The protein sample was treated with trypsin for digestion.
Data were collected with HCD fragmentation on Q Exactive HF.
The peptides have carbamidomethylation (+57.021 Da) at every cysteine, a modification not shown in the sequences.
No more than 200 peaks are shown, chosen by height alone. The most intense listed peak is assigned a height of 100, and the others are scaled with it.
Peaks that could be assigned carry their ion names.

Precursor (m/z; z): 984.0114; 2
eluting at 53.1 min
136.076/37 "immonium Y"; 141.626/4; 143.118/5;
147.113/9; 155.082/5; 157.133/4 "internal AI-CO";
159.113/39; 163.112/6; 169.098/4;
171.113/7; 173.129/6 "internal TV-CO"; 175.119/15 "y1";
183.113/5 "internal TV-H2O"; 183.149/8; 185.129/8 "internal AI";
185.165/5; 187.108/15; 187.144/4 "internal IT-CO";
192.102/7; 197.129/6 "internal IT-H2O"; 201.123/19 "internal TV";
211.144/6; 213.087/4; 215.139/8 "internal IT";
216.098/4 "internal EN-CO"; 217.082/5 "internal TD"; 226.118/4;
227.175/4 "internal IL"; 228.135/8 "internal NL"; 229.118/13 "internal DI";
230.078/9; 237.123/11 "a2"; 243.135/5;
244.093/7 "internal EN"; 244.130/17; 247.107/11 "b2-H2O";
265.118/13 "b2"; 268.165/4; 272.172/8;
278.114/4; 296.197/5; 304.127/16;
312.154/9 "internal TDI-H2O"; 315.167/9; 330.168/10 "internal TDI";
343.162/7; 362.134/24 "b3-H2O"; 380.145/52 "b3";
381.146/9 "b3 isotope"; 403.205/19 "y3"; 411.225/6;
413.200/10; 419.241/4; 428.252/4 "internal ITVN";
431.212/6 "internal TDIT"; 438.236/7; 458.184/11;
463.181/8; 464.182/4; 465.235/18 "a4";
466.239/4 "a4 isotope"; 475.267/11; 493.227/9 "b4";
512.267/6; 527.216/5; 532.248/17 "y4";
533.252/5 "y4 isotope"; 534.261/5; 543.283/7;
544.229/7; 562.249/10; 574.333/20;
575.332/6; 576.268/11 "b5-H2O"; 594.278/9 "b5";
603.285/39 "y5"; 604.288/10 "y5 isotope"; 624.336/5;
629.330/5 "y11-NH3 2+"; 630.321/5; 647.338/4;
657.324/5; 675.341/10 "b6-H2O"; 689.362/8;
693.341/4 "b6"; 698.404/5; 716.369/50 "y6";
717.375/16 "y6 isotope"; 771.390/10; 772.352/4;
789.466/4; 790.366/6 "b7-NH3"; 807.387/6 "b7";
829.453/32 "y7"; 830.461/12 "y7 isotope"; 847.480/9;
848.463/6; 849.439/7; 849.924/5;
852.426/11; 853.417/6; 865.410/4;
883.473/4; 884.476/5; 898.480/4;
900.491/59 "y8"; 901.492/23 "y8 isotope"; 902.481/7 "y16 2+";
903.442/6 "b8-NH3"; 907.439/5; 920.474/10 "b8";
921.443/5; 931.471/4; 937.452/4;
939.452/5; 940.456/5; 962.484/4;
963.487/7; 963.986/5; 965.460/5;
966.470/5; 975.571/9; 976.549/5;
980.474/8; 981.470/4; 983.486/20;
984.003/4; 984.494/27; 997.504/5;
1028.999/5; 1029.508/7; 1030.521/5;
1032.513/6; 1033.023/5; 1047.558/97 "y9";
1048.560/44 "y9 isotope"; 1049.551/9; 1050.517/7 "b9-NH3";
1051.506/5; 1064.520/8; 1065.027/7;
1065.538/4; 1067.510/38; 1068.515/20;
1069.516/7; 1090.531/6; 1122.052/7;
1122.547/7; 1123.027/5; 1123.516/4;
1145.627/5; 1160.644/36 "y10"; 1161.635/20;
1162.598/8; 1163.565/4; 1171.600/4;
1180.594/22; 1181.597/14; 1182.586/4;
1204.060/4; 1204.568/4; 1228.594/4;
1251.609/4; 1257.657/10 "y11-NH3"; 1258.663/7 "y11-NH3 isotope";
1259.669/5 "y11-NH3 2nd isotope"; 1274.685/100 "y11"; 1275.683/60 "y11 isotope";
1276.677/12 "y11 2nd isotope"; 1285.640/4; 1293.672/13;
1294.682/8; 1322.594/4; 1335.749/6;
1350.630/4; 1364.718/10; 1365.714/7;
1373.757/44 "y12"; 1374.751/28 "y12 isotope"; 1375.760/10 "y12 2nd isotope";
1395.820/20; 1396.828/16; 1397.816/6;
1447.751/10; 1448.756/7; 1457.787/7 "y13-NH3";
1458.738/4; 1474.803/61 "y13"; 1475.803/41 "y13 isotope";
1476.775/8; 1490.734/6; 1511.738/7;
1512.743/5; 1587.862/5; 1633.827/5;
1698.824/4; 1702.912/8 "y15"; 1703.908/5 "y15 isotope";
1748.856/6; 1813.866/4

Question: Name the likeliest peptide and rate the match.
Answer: YTDITVNLFAILAENNR 99%
Further peaks fit a co-eluting peptide: SVGADNYDAMLDSVM[Oxidation]ALISQYDVGRDK (3+, m/z 983.79): y1 147.113, b2 187.108, b3 244.130, b4 315.167, y5 574.333, y6 689.362, y7 852.426, y8 980.474, y9 1067.510, y10 1180.594, y11 1293.672, y12 1364.718